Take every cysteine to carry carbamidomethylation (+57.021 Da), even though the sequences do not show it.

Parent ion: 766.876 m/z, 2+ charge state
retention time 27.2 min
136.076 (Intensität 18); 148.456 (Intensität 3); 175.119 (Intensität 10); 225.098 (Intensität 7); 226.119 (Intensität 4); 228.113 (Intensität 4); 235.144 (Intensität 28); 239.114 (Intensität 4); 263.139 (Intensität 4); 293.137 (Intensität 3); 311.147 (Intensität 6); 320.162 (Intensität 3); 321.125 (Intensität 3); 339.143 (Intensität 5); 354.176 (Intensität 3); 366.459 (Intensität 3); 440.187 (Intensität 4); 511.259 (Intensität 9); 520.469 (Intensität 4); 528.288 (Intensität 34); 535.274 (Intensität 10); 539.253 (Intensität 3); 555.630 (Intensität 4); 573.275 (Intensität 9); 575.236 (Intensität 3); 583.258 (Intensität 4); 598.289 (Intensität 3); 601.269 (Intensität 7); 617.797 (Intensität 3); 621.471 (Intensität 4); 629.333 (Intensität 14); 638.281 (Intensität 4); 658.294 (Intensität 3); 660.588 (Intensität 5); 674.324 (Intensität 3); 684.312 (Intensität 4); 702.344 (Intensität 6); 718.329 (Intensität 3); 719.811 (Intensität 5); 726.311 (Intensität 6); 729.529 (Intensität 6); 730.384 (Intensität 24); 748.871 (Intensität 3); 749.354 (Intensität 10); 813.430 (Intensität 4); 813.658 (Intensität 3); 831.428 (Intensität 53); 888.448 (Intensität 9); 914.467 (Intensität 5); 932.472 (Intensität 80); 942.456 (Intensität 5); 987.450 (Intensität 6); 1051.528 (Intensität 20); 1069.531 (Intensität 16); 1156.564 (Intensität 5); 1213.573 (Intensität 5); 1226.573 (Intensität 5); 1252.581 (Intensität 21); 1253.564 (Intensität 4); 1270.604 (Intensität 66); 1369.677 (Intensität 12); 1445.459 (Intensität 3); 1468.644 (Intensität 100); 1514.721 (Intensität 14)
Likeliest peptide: YVGGSHTTTTPQQR [almost certain]
PTMs: none | Formula: C64H101N21O23 | Cleavages seen: 11 of 13 | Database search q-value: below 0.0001 | Protein match: DUF4795 domain-containing protein (g.27943, A0A1B6ENX7) | Precursor neutral mass: 1531.737 Da
Ion assignments:
136.076 (Intensität 18) = imm Y; 148.456 (Intensität 3) = ?; 175.119 (Intensität 10) = y1; 225.098 (Intensität 7) = internal SH; 226.119 (Intensität 4) = internal PQ; 228.113 (Intensität 4) = ?; 235.144 (Intensität 28) = a2; 239.114 (Intensität 4) = internal HT; 263.139 (Intensität 4) = b2; 293.137 (Intensität 3) = ?; 311.147 (Intensität 6) = ?; 320.162 (Intensität 3) = b3; 321.125 (Intensität 3) = ?; 339.143 (Intensität 5) = internal GGSH; 354.176 (Intensität 3) = internal PQQ; 366.459 (Intensität 3) = ?; 440.187 (Intensität 4) = ?; 511.259 (Intensität 9) = y4-NH3; 520.469 (Intensität 4) = ?; 528.288 (Intensität 34) = y4; 535.274 (Intensität 10) = y9 2+; 539.253 (Intensität 3) = ?; 555.630 (Intensität 4) = ?; 573.275 (Intensität 9) = a6; 575.236 (Intensität 3) = ?; 583.258 (Intensität 4) = b6-H2O; 598.289 (Intensität 3) = y11-H2O 2+; 601.269 (Intensität 7) = b6; 617.797 (Intensität 3) = ?; 621.471 (Intensität 4) = ?; 629.333 (Intensität 14) = y5; 638.281 (Intensität 4) = ?; 658.294 (Intensität 3) = ?; 660.588 (Intensität 5) = ?; 674.324 (Intensität 3) = ?; 684.312 (Intensität 4) = b7-H2O; 702.344 (Intensität 6) = ?; 718.329 (Intensität 3) = ?; 719.811 (Intensität 5) = ?; 726.311 (Intensität 6) = ?; 729.529 (Intensität 6) = ?; 730.384 (Intensität 24) = y6; 748.871 (Intensität 3) = ?; 749.354 (Intensität 10) = ?; 813.430 (Intensität 4) = y7-H2O; 813.658 (Intensität 3) = ?; 831.428 (Intensität 53) = y7; 888.448 (Intensität 9) = ?; 914.467 (Intensität 5) = y8-H2O; 932.472 (Intensität 80) = y8; 942.456 (Intensität 5) = ?; 987.450 (Intensität 6) = b10-H2O; 1051.528 (Intensität 20) = y9-H2O; 1069.531 (Intensität 16) = y9; 1156.564 (Intensität 5) = y10; 1213.573 (Intensität 5) = y11; 1226.573 (Intensität 5) = ?; 1252.581 (Intensität 21) = y12-H2O; 1253.564 (Intensität 4) = y12-NH3; 1270.604 (Intensität 66) = y12; 1369.677 (Intensität 12) = y13; 1445.459 (Intensität 3) = ?; 1468.644 (Intensität 100) = ?; 1514.721 (Intensität 14) = ?

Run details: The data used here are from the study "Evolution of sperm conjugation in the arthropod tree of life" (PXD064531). Proteins were digested with trypsin. Spectra were acquired on Orbitrap Fusion Lumos.